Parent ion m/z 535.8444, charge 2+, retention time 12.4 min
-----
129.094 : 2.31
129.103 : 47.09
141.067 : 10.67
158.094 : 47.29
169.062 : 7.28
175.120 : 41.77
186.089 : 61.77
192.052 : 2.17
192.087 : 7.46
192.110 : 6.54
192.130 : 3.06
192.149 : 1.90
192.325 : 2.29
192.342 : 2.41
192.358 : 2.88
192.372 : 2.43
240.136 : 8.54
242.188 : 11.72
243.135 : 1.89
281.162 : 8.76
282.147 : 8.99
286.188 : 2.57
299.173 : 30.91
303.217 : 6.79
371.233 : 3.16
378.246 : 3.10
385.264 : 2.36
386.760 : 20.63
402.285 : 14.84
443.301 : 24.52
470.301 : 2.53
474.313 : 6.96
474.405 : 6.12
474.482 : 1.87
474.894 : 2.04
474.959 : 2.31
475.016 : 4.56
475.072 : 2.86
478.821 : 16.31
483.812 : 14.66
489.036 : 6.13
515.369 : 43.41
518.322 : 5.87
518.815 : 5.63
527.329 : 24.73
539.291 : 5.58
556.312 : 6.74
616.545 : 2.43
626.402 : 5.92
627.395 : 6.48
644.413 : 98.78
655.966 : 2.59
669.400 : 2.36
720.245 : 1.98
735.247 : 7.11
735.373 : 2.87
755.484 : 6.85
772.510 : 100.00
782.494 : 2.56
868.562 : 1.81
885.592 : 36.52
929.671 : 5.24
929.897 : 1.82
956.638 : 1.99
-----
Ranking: {"NALKEIVKR": "99%"}
Modifications: none | Formula: C47H87N15O13 | Precursor mass error: +12.6 ppm | Share of listed intensity explained: 77% | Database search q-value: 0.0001 | Protein: Protein SLX4IP (SLX4IP, Q5VYV7) | Location: 164-172 | Species: Homo sapiens | Order not shown by the fragments: none
Peak identities:
| m/z | ion |
|---|---|
| 158.094 | a2 |
| 169.062 | b2-NH3 |
| 175.120 | y1 |
| 186.089 | b2 |
| 242.188 | int LK |
| 243.135 | int EI |
| 281.162 | b3-H2O |
| 282.147 | b3-NH3 |
| 286.188 | y2-NH3 |
| 299.173 | b3 |
| 303.217 | y2 |
| 371.233 | int LKE |
| 378.246 | y6-NH3++ |
| 386.760 | y6++ |
| 402.285 | y3 |
| 443.301 | y7++ |
| 470.301 | int KEIV |
| 478.821 | y8++ |
| 515.369 | y4 |
| 527.329 | parent-NH3++ |
| 539.291 | b5-NH3 |
| 556.312 | b5 |
| 626.402 | y5-H2O |
| 644.413 | y5 |
| 669.400 | b6 |
| 755.484 | y6-NH3 |
| 772.510 | y6 |
| 868.562 | y7-NH3 |
| 885.592 | y7 |
| 956.638 | y8 |

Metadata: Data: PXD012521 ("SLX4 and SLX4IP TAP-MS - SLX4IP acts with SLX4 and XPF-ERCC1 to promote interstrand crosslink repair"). The sample under study is from Homo sapiens. The proteins had been digested by trypsin. Spectra were recorded on Q Exactive using HCD fragmentation.